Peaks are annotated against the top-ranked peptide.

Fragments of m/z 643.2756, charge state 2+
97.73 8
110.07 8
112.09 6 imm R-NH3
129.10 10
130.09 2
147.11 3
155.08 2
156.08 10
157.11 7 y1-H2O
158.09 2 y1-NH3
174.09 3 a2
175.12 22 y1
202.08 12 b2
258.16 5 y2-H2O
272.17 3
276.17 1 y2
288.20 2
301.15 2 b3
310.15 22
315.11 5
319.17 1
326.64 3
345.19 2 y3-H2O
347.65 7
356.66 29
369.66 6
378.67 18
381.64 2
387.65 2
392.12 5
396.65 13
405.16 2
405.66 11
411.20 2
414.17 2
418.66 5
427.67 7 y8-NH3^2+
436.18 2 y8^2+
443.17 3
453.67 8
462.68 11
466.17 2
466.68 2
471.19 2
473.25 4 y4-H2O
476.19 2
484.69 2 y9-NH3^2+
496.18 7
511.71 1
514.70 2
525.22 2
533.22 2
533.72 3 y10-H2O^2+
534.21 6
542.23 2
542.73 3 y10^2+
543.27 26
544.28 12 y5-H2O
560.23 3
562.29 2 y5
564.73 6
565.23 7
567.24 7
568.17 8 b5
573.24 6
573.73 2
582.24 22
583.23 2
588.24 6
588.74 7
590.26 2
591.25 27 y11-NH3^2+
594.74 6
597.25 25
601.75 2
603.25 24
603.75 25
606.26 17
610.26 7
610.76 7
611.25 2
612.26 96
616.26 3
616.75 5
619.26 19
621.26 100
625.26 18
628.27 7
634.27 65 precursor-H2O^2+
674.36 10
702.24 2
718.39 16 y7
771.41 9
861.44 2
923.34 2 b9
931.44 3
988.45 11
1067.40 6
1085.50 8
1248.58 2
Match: SNVNDGVAQSTR plus a calcium ion in place of two protons (+37.947 Da), site not determined (prob. 90%)

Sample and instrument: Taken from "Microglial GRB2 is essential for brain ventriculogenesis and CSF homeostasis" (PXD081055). Sample organism: Mus musculus. Conditions of this sample: material: whole brain; genotype: microglia-specific Grb2 knockout (Cx3cr1-Cre Grb2 fl/fl); health: hydrocephalus. Protease for the digest: trypsin. MS/MS on Q Exactive Plus, fragmentation by HCD.